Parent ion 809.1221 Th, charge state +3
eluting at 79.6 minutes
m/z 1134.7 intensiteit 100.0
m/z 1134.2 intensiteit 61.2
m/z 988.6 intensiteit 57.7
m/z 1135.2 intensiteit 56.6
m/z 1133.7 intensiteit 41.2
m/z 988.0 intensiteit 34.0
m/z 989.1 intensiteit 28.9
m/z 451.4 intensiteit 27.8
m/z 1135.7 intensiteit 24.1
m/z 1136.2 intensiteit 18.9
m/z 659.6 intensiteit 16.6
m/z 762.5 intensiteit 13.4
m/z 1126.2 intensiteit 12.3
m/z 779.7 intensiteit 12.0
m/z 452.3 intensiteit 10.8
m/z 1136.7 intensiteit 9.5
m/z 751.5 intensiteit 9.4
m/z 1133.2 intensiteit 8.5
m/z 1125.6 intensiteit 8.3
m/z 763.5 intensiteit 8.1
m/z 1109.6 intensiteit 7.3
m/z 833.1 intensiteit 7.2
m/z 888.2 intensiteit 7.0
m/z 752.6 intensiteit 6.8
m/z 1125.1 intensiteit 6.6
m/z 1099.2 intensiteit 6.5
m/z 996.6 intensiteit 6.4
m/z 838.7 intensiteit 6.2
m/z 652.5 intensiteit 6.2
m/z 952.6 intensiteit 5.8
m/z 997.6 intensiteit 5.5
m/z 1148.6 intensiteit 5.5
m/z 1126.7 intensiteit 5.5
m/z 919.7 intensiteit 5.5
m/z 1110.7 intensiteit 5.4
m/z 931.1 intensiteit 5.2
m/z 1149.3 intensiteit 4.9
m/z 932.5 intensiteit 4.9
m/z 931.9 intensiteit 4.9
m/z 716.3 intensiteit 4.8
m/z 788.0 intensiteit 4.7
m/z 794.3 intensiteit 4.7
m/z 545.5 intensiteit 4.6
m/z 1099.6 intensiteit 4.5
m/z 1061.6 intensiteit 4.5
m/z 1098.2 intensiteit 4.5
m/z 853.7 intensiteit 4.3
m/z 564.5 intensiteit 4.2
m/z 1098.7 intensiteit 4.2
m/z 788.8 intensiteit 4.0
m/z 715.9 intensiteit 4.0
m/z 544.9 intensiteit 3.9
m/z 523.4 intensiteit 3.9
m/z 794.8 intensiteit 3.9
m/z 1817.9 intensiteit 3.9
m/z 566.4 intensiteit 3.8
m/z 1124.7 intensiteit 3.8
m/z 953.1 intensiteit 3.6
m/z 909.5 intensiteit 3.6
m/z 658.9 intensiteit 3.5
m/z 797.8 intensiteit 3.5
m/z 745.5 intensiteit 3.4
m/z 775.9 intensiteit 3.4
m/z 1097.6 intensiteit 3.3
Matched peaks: 988.0 -> b15++ or y15++; 451.4 -> y1; 762.5 -> y4; 751.5 -> b4; 763.5 -> y4 iso1; 1109.6 -> b7; 652.5 -> b3; 1110.7 -> b7 iso1; 544.9 -> y7++; 523.4 -> b2; 566.4 -> y2
Hits:
  [+304.2071]-FAEVTQEVEVARPVDK[+304.2071] (almost certain, 99%)
Theoretical neutral mass: 2424.3510 Da | Precursor mass error: -2.7 ppm | Explained intensity: 16% | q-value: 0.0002 | Precursor neutral mass: 2424.344 Da | Residues the ladder does not order: F1-A2, T5-E7, V8-E9, V10-R12, P13-V14

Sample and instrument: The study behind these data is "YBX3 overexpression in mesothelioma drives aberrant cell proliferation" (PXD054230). Sample origin: Homo sapiens. Experimental condition: material: cultured cells; extract: OOPS interface (RNA-bound proteins); mixed conditions: mesothelioma patient-derived cell lines 7T, 8T, 13T and healthy primary control cells. Proteolysis was carried out with trypsin. Acquisition: CID on Orbitrap Fusion Lumos. Fragments were measured at unit resolution, so match them within 0.5 m/z.